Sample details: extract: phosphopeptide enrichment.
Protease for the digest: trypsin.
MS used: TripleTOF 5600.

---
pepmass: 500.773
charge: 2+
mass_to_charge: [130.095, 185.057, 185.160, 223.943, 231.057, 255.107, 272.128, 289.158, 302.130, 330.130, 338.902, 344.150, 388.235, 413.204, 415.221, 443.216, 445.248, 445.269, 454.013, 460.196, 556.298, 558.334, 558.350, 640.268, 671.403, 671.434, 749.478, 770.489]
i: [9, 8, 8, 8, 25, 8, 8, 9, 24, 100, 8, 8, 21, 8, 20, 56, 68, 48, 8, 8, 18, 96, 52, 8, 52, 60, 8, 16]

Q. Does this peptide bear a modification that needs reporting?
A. No modifications to list.

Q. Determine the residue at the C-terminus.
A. Arginine, symbol R.

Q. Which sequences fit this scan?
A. DDVIIGVNR [very strong, 99%]

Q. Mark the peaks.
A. 330.130: b(3) | 558.334: y(5) | 445.248: y(4) | 443.216: b(4) | 231.057: b(2) | 302.130: a(3) | 388.235: y(3) | 415.221: a(4) | 556.298: b(5) | 770.489: y(7) | 289.158: y(2)

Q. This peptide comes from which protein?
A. Periplasmic pH-dependent serine endoprotease DegQ (degQ, P39099), residues 411 to 419.

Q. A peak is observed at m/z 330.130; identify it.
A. Peak at m/z 330.130, assigned b(3): the first 3 residues (DDV), charge 1+.

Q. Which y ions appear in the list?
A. y2, y3, y4, y5 and y7.